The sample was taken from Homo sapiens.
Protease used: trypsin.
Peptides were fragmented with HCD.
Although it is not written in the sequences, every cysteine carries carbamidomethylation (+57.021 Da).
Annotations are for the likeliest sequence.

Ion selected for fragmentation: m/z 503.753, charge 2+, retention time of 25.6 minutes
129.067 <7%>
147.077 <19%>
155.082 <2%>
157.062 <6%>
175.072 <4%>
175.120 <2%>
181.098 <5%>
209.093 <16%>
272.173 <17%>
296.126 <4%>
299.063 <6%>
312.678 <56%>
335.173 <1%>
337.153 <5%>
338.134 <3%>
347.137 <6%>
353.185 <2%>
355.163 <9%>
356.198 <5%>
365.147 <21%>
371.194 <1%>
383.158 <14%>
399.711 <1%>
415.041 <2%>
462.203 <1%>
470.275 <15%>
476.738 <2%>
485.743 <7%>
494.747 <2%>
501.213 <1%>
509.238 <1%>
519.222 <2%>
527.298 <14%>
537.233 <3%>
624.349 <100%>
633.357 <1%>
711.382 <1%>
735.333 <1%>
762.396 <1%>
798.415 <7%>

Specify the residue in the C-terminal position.
Arginine, i.e. R.

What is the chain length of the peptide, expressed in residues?
10 residues in total.

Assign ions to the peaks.
y1 +R 175.120
y2 +P 272.173
y4 +PT 470.275
y5 +G 527.298
y6 +P 624.349
y6 2+ 312.678
y7 +S 711.382
y7 2+ 356.198
y8 +S 798.415
y8 2+ 399.711
b2 +[Gln->pyro-Glu]-QP 209.093
b3 +S 296.126
b4 +S 383.158
b6 +PG 537.233
b8 +PT 735.333
b4-H2O 365.147
b5-H2O 462.203
b6-H2O 519.222
a2 181.098
a4 355.163
a6 509.238
parent-H2O 2+ 494.747
internal SS-CO 147.077
internal PG 155.082
internal SS-H2O 157.062
internal SS 175.072
internal PGPT 353.185

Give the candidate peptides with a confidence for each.
1) [Gln->pyro-Glu]-QPSSPGPTPR (confidence 99%)

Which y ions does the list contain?
y1, y2, y4, y5, y6, y7 and y8.

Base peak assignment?
That peak, m/z 624.349, is y6: the last 6 residues (PGPTPR), charge 1+.

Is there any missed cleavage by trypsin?
No missed cleavages.

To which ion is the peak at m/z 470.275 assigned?
The signal at m/z 470.275 is annotated y4: the last 4 residues (PTPR), charge 1+.